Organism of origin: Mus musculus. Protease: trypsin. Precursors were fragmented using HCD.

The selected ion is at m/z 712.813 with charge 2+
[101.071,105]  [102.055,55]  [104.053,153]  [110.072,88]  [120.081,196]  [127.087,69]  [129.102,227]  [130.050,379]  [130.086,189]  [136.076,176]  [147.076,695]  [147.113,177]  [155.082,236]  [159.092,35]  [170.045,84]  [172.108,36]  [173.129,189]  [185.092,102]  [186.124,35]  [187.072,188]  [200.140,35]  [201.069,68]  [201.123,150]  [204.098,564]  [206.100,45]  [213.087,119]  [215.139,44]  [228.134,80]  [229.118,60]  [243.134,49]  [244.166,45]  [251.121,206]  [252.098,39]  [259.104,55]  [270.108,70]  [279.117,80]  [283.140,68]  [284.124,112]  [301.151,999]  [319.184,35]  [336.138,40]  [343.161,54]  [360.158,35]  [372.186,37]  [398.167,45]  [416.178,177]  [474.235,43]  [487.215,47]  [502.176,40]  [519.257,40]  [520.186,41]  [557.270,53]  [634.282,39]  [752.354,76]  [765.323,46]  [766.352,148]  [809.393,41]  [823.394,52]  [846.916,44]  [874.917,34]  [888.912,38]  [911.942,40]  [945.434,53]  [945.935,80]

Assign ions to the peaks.
Imm-Q (101.071), Imm-M (104.053), Imm-F (120.081), int. PG-CO (127.087), y1-NH3 (130.050), y1 (147.076), int. PG (155.082), int. DP-CO (185.092), y2-NH3 (187.072), int. NL-CO (200.140), int. LD-CO (201.123), y2 (204.098), int. DP (213.087), int. NL (228.134), int. LD (229.118), a2 (251.121), int. GSN (259.104), int. DPG (270.108), b2 (279.117), y3-H2O (283.140), y3-NH3 (284.124), y3 (301.151), b3 (336.138), int. NLD (343.161), int. DLM (360.158), int. GSNL (372.186), y4-H2O (398.167), y4 (416.178), b5-NH3 (520.186), b7 (765.323)

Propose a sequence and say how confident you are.
MFGSNLDLMDPGQ
Reliability: 0.99
Not ruled out: none close

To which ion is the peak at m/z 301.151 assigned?
Peak at m/z 301.151, assigned y3: the last 3 residues (PGQ), charge 1+.

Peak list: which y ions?
y1, y2, y3 and y4.